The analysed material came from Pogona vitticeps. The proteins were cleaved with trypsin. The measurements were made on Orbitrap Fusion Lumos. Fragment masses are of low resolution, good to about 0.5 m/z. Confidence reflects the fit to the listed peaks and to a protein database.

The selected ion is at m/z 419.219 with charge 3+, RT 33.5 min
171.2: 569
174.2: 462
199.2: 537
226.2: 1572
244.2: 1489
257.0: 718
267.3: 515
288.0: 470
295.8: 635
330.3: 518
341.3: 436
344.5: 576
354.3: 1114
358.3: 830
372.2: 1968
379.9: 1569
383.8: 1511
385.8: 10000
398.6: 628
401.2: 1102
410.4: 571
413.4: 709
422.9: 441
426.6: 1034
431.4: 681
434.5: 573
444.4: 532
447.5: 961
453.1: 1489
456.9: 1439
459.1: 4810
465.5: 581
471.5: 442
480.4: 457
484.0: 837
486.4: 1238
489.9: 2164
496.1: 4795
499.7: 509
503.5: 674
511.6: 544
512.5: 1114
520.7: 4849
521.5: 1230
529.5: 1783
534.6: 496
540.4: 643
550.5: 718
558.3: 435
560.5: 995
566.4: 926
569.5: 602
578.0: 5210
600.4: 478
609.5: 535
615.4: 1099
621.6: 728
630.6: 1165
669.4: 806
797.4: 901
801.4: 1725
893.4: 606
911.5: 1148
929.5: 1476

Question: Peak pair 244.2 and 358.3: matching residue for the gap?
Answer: It works out to 114.1, which fits asparagine (N) (residue mass 114.0).

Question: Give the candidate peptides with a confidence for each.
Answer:
- TPQQWEKNPK | very strong, 99%

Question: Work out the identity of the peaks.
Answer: 171.2: a(2), 199.2: b(2), 226.2: y(2)-H2O, 244.2: y(2), 358.3: y(3), 385.8: b(6)^2+ or y(9)^3+, 401.2: y(6)^2+, 486.4: y(4), 529.5: y(8)^2+, 578.0: y(9)^2+, 615.4: y(5), 801.4: y(6), 911.5: y(7)-H2O, 929.5: y(7)

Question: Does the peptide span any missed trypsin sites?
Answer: Cleavage was missed after K7, for a total of 1.